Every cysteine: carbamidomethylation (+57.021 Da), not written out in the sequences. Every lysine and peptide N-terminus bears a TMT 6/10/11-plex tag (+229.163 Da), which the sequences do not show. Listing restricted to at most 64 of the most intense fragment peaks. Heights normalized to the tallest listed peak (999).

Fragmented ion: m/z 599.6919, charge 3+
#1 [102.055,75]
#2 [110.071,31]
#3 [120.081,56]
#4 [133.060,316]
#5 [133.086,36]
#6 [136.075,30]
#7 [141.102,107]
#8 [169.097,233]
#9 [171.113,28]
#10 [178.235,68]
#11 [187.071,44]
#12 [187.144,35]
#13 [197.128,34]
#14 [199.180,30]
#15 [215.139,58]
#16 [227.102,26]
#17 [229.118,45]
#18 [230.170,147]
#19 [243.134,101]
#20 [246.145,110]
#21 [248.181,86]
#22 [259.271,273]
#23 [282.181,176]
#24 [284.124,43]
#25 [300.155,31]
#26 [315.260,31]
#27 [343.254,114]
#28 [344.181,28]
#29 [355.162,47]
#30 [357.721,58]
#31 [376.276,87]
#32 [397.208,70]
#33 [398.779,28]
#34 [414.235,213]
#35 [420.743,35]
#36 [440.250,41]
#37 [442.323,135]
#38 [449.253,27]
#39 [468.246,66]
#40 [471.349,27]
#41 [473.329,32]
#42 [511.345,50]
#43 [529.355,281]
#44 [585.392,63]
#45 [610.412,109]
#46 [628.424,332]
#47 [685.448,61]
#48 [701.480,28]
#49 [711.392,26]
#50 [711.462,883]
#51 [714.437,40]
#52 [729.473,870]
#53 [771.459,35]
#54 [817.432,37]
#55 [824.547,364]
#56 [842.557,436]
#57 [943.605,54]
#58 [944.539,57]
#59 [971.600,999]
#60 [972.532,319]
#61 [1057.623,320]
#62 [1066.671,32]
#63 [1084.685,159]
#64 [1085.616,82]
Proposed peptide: IVSVTLELLGEPALN
Posterior probability: 99%
Formula: C79[13C]4H142N17[15N]O25
Monoisotopic mass: 1796.0498 Da
Error: +2.3 ppm
From protein: Acetoin:2,6-dichlorophenolindophenol oxidoreductase subunit beta (acoB, O34591)
Taxon: Bacillus subtilis
Residues whose order the peaks leave open: L9-E11, P12-A13
Peak annotations: 102.06 [imm E]; 133.06 [y1]; 141.10 [internal PA-CO]; 169.10 [internal PA]; 171.11 [internal LG]; 187.07 [internal GE]; 187.14 [internal TL-CO]; 197.13 [internal TL-H2O]; 215.14 [internal TL]; 227.10 [internal EP]; 229.12 [y2-NH3]; 230.17 [whole tag]; 243.13 [internal LE]; 246.15 [y2]; 282.18 [internal PAL]; 284.12 [internal GEP]; 300.16 [y3-NH3]; 315.26 [a1]; 343.25 [b1]; 344.18 [internal TLE]; 355.16 [internal GEPA]; 397.21 [y4-NH3]; 414.24 [y4]; 442.32 [b2]; 511.35 [b3-H2O]; 529.36 [b3]; 610.41 [b4-H2O]; 628.42 [b4]; 701.48 [a5]; 711.46 [b5-H2O]; 729.47 [b5]; 824.55 [b6-H2O]; 842.56 [b6]; 943.61 [a7]; 971.60 [b7]; 1066.67 [b8-H2O]; 1084.69 [b8]

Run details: Sample from Bacillus subtilis PY79. Sample conditions: strain: PY79; material: mature spores; extract: high pH reversed-phase peptide fraction; fraction: 5. Protease for the digest: trypsin. Data were collected on Orbitrap Fusion.